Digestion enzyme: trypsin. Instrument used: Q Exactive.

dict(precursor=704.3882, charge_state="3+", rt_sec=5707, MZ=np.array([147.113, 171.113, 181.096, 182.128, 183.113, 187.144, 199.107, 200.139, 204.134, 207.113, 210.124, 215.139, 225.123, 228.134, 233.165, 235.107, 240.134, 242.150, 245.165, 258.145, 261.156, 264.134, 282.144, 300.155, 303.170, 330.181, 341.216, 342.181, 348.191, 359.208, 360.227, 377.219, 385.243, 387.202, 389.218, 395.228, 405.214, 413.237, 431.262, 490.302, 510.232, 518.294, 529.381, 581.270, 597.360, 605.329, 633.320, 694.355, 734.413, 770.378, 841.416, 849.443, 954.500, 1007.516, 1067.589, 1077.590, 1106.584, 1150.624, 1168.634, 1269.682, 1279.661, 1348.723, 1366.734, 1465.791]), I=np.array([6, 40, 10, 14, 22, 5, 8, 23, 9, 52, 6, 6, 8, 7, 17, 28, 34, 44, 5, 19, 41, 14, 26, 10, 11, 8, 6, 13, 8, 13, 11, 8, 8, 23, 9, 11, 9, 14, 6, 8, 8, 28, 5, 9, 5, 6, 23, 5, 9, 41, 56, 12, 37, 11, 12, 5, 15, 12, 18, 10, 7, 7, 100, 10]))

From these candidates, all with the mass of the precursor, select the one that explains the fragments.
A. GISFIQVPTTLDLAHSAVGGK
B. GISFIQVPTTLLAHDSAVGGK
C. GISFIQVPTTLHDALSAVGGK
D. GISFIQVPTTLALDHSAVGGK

Candidate B: GISFIQVPTTLLAHDSAVGGK.

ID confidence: 99%
Peak identities: y(1) at 147.113, y(2) at 204.134, y(3) at 261.156, y(4) at 360.227, y(5) at 431.262, y(7) at 633.320, y(8) at 770.378, y(9) at 841.416, y(10) at 954.500, y(11) at 1067.589, y(12) at 1168.634, y(13) at 1269.682, y(14) at 1366.734, y(15) at 1465.791, b(2) at 171.113, b(3) at 258.145, b(4) at 405.214, b(5) at 518.294, y(12)-H2O at 1150.624, y(14)-H2O at 1348.723, b(3)-H2O at 240.134, b(4)-H2O at 387.202, a(4) at 377.219, a(5) at 490.302, internal-PT-H2O at 181.096, internal-TL-CO at 187.144, internal-PT at 199.107, internal-QV-CO at 200.139, internal-SF-CO at 207.113, internal-TL at 215.139, internal-QV at 228.134, internal-SF at 235.107, internal-IQ at 242.150, internal-PTT-H2O at 282.144, internal-PTT at 300.155, internal-ISF-H2O at 330.181, internal-IQV at 341.216, internal-ISF at 348.191, internal-FIQ at 389.218, internal-PTTL at 413.237, internal-PTTLLA at 597.360